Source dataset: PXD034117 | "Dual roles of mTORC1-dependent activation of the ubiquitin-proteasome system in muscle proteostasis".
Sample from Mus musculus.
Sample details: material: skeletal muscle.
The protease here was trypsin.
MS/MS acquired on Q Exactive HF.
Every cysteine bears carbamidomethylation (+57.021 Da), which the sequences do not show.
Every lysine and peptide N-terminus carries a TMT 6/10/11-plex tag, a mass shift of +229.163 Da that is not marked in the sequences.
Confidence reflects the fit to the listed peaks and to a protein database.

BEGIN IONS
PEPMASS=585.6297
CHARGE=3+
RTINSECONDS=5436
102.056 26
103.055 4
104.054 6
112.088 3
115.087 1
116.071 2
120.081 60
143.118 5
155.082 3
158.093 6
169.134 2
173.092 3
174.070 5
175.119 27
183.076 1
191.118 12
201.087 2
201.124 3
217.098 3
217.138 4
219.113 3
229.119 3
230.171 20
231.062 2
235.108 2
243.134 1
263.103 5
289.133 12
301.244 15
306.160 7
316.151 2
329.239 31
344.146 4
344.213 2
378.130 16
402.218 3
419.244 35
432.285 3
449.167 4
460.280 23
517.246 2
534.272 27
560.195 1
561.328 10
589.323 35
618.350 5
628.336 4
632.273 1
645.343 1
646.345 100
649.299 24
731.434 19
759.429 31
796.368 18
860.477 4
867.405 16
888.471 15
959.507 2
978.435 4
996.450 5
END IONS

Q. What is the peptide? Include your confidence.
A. VMEGLEAFDDLMR
ID confidence: high

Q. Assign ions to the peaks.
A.
102.056 immonium E
104.054 immonium M
112.088 immonium R-NH3
120.081 immonium F
158.093 y1-NH3
173.092 int. EA-CO
175.119 y1
183.076 int. EA-H2O
191.118 int. AF-CO
201.087 int. EA
201.124 int. DL-CO
219.113 int. AF
229.119 int. DL
230.171 intact tag
231.062 int. DD
235.108 int. FD-CO
243.134 int. LE
263.103 int. FD
289.133 y2-NH3
301.244 a1
306.160 y2
316.151 y5-H2O 2+
329.239 b1
344.146 int. DDL
378.130 int. FDD
402.218 y3-NH3
419.244 y3
432.285 a2
449.167 int. AFDD
460.280 b2
517.246 y4-NH3
534.272 y4
561.328 a3
589.323 b3
618.350 a4
628.336 b4-H2O
632.273 y5-NH3
646.345 b4
649.299 y5
731.434 a5
759.429 b5
796.368 y6
860.477 a6
867.405 y7
888.471 b6
959.507 b7
978.435 y8-H2O
996.450 y8